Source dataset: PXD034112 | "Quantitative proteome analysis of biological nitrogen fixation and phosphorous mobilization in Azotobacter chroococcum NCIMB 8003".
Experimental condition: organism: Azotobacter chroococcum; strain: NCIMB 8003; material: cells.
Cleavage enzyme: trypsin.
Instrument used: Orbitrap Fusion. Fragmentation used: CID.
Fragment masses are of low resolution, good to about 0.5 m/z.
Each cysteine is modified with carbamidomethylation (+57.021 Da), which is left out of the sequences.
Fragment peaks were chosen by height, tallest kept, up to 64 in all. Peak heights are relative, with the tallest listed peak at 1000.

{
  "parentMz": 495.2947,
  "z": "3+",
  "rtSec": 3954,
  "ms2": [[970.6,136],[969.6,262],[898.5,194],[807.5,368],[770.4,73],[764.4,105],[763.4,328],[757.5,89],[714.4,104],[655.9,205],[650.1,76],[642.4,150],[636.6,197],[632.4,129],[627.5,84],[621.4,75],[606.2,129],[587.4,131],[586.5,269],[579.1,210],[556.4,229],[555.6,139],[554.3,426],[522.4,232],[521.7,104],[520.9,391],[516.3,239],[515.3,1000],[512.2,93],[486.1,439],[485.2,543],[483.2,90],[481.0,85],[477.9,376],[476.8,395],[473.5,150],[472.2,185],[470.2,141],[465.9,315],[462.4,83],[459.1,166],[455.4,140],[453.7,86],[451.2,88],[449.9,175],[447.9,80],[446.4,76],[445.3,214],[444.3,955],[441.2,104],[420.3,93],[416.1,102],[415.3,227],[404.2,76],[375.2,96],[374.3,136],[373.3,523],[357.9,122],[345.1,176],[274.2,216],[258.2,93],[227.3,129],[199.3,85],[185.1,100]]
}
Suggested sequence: IVDLLTDQAAAVVR (99%)
Formula: C65H114N18O21
Monoisotopic mass: 1482.8406 Da
Precursor mass error: +14.6 ppm
Intensity explained: 58%
Backbone bonds with an ion: 11 of 13
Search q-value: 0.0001
Neutral mass: 1482.862 Da
Order not shown by the fragments: I1-V2, V13-R14
What each peak is:
274.2  y2 +VR
373.3  y3 +V
444.3  y4 +A
515.3  y5 +A
258.2  y5^2+
586.5  y6 +A
714.4  y7 +Q
357.9  y7^2+
415.3  y8^2+ +D
465.9  y9^2+ +T
522.4  y10^2+ +L
579.1  y11^2+ +L
636.6  y12^2+ +D
554.3  b5
770.4  b7 +TD
898.5  b8 +Q
449.9  b8^2+
969.6  b9 +A
485.2  b9^2+
520.9  b10^2+ +A
556.4  b11^2+ +A
374.3  y3 13C
445.3  y4 13C
516.3  y5 13C
587.4  y6 13C
970.6  b9 13C